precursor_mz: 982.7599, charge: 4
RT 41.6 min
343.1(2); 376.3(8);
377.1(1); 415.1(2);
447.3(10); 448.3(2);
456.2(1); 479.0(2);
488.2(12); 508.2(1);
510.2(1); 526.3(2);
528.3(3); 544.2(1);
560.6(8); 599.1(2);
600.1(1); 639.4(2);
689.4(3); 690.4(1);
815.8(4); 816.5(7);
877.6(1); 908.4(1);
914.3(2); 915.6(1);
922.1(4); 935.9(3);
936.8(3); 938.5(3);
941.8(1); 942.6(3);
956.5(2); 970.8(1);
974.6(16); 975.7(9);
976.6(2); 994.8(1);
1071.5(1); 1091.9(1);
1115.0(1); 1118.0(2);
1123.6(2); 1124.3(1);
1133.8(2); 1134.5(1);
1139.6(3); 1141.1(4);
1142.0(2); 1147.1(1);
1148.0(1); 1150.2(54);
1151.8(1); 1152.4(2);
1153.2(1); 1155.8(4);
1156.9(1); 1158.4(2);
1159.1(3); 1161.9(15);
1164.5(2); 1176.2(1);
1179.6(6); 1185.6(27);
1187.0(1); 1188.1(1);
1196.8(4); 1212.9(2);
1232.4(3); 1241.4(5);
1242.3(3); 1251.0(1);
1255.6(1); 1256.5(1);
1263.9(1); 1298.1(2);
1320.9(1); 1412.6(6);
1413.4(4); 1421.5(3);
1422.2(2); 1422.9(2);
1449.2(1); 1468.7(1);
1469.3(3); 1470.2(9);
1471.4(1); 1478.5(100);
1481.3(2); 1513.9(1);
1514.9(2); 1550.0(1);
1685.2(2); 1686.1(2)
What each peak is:
- 343.1: b3
- 376.3: y1
- 377.1: y1 M+1
- 447.3: y2
- 448.3: y2 M+1
- 488.2: y7++
- 689.4: y4
- 690.4: y4 M+1
- 956.5: y7-H2O
- 974.6: y7
- 975.7: y7 M+1
- 1158.4: y27+++
Top hit: GWVLGPNNYYSFASQQQK(tmt)PEDTTIPSTELAK(tmt)
Confidence in the match: 99%
Modified residues: a TMT 6/10/11-plex tag on K18 and a TMT 6/10/11-plex tag on K31 | Monoisotopic mass: 3927.0096 Da | Precursor mass error: +0.2 ppm | Bonds covered: 6 of 30 | Source protein: 26S proteasome non-ATPase regulatory subunit 8 (PSMD8, P48556) | Order not fixed by the main ion series: G1-V3, G5-I24, P25-T27, E28-L29

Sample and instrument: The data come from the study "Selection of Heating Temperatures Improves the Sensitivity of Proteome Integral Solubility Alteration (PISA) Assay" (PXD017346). The biological material was derived from Homo sapiens. The sample: material: cell line lysate. Digestion enzyme: trypsin. Instrument and fragmentation method: Orbitrap Fusion, CID. MS2 resolution: low (0.5 m/z tolerance).